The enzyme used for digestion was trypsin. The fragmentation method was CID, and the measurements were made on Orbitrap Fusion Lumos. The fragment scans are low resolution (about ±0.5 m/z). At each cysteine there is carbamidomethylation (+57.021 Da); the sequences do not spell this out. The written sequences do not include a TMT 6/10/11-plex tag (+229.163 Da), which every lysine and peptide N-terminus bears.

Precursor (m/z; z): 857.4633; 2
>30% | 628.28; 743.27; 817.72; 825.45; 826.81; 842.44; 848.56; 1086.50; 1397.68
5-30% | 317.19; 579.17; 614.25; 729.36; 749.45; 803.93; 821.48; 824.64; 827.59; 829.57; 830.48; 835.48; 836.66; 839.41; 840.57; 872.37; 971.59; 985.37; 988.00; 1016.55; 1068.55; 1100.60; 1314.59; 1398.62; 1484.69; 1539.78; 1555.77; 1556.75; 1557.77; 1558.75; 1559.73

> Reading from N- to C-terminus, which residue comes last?
R, arginine.

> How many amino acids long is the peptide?
Its length is 14 residues.

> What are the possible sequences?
{"SPAEEELTPSAVVR": 0.99}

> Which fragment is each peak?
317.19,b1
614.25,b4
628.28,y6
729.36,y7
743.27,b5
825.45,y8-NH3
842.44,y8
848.56,p-H2O 2+
872.37,b6
971.59,y9
985.37,b7
1068.55,b8-H2O
1086.50,b8
1100.60,y10
1397.68,y13
1398.62,y13 M+1
1539.78,b13

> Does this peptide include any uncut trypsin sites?
No site was missed.

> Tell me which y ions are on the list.
y6, y7, y8, y9, y10 and y13.

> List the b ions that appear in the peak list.
b1, b4, b5, b6, b7, b8 and b13.

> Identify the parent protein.
Pleckstrin homology domain-containing family A member 6 (Plekha6, Q7TQG1), residues 901 to 914.